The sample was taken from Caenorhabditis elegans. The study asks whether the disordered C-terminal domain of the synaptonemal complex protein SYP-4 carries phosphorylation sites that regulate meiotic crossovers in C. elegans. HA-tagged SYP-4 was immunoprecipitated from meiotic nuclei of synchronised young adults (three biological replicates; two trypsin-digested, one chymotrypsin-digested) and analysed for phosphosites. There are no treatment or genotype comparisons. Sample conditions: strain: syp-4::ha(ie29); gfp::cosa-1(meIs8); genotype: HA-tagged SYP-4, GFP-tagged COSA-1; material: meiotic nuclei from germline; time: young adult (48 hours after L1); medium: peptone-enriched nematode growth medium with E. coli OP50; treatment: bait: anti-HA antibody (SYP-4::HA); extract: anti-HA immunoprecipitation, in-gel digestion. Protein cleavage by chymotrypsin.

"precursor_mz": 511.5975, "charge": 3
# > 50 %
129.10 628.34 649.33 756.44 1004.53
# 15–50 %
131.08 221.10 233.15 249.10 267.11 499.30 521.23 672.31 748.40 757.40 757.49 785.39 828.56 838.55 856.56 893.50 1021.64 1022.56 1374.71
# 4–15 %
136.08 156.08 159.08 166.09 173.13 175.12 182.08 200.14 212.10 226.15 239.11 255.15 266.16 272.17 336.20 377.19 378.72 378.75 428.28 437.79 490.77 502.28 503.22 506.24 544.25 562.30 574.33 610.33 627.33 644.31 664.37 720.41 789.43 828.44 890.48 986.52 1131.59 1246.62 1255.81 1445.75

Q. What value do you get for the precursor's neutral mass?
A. 1531.771 Da, the result of (m/z minus 1.00728) times 3.

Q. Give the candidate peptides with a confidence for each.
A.
1. SADNRQIVSGSRDK, 99%

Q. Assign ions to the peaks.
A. 129.10 -> y(1)-H2O, 131.08 -> a(2), 159.08 -> b(2), 544.25 -> b(5), 562.30 -> y(5), 644.31 -> a(6), 649.33 -> y(6), 672.31 -> b(6), 748.40 -> y(7), 757.40 -> a(7), 785.39 -> b(7), 1374.71 -> y(12), 1445.75 -> y(13)

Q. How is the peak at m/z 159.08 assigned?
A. At m/z 159.08: b(2), corresponding to the first 2 residues (SA), charge 1+.

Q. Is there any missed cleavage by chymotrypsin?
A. Count: 0.

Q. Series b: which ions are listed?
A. b2, b5, b6 and b7.

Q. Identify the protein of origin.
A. Small ribosomal subunit protein RACK1 (rack-1, Q21215), residues 120 to 133.